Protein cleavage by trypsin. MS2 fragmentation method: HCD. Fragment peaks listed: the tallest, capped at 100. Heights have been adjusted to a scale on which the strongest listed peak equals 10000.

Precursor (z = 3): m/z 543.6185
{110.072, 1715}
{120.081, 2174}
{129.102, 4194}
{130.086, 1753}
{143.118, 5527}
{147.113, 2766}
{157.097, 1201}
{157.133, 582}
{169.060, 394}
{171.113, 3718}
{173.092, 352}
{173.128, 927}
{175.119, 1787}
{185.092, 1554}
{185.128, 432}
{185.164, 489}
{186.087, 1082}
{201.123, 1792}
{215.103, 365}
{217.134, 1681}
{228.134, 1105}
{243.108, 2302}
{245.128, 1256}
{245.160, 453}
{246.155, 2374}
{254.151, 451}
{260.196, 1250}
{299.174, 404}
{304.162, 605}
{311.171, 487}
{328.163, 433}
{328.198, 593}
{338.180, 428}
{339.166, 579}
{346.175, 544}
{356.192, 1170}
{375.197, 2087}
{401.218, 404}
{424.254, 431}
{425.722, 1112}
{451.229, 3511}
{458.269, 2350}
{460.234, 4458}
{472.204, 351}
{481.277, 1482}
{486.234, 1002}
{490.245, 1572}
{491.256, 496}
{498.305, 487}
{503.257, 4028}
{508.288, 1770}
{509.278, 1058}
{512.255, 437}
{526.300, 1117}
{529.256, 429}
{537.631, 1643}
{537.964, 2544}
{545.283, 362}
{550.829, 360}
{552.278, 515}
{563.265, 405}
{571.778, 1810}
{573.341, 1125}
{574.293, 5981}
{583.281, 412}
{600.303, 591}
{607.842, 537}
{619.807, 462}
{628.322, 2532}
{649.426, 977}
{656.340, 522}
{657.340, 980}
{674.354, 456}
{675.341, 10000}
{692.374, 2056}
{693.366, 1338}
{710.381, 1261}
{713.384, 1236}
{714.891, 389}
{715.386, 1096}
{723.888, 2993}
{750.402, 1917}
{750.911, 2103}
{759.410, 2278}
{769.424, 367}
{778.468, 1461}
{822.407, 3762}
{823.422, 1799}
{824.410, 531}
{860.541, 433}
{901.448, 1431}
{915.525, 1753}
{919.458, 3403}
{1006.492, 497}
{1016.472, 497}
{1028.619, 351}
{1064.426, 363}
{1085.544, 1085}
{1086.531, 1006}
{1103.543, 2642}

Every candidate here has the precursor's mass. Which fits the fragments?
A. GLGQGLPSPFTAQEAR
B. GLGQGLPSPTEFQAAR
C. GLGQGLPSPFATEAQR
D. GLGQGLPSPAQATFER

Chosen: A (GLGQGLPSPFTAQEAR). Count the b and y ions that match: 17 for A, 13 for B, 15 for C and 14 for D.

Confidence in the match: 99%
Identified fragments: 675.341 (y6); 574.293 (y5); 143.118 (a2); 460.234 (y8(2+)); 503.257 (y4); 822.407 (y7); 171.113 (b2); 451.229 (y8-H2O(2+)); 919.458 (y8); 1103.543 (y10); 628.322 (y12-H2O(2+)); 246.155 (y2); 243.108 (internal GQG); 120.081 (immonium F); 375.197 (y3); 692.374 (b8-H2O); 175.119 (y1); 508.288 (b6-H2O); 217.134 (internal PF-CO); 185.092 (internal PS); 901.448 (y8-H2O); 710.381 (b8); 245.128 (internal PF); 157.097 (internal PS-CO); 356.192 (b4); 526.300 (b6); 228.134 (b3); 1085.544 (y10-H2O); 186.087 (internal GQ); 1086.531 (y10-NH3); 486.234 (y4-NH3); 328.198 (a4); 600.303 (y11-NH3(2+)); 339.166 (b4-NH3); 346.175 (internal PFT); 552.278 (y10(2+)); 1006.492 (y9); 498.305 (a6); 328.163 (internal PFT-H2O); 299.174 (internal LGQ); 173.092 (internal TA)